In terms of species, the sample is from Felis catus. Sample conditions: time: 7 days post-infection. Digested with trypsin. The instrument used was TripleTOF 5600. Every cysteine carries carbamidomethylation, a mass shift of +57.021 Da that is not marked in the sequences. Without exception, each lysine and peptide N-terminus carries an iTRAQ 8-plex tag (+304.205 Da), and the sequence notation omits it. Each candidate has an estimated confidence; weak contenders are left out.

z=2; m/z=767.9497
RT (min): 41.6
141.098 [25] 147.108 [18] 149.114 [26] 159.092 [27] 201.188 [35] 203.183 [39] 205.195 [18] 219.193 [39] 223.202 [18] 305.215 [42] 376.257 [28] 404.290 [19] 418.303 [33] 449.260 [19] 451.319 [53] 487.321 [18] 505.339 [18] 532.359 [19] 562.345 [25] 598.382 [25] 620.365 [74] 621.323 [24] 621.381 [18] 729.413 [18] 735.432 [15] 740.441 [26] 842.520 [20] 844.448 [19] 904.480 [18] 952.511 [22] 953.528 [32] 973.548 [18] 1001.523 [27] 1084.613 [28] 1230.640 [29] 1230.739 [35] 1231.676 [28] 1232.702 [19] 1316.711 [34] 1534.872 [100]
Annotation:
451.32  y1 +K
729.41  y3 +FM
842.52  y4 +L
973.55  y5 +M
376.26  b1 +A
562.35  b3 +SV
953.53  b6 +MLF
Matches:
1. ASVMLFMK 98%
Monoisotopic mass: 1533.8873 Da
Explained intensity: 17%
From protein: Thioredoxin domain-containing protein (GLRX3, A0ABI7X5S0)
Residues: 245-252
Species: Felis catus
Measured neutral mass: 1533.885 Da
Residues whose order the peaks leave open: S2-V3